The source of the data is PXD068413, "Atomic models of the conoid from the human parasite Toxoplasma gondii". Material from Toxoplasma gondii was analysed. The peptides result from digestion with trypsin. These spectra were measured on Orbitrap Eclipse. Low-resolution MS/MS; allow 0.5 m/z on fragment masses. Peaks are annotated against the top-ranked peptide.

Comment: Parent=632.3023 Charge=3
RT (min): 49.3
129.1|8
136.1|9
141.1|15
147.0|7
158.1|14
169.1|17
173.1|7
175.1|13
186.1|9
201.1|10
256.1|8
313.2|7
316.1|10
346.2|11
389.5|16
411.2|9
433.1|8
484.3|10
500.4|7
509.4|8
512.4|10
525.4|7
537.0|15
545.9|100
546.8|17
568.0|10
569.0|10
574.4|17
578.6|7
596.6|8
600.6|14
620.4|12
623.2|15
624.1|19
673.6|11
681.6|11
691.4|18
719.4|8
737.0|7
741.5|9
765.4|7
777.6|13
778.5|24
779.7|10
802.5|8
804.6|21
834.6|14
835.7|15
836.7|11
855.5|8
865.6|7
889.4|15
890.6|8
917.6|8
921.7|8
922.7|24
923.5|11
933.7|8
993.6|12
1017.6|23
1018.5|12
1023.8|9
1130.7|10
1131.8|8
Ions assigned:
y1+ +R: 175.1
y3+ +VH: 411.2
y4+ +Y: 574.4
y5+ +V: 673.6
y6+ +E: 802.5
y7+ +S: 889.4
y8+ +Q: 1017.6
y8++: 509.4
y9+ +I: 1130.7
y14++: 855.5
b2+ +NA: 186.1
b7+: 765.4
y8-H2O++: 500.4
b2-NH3+: 169.1
a2+ or y1-NH3+: 158.1
imm Y: 136.1
y7+ isotope: 890.6
y8+ isotope: 1018.5
y9+ isotope: 1131.8
Putative peptide: NATDEAYIQSEVYVHR
How sure: 99%
Close rivals: none in contention
PTMs: none
Error: -0.3 ppm
Intensity explained: 26%
Protein's organism: Toxoplasma gondii
Measured neutral mass: 1893.885 Da
Order taken from the database: N1-A2, T3-Y7, V14-H15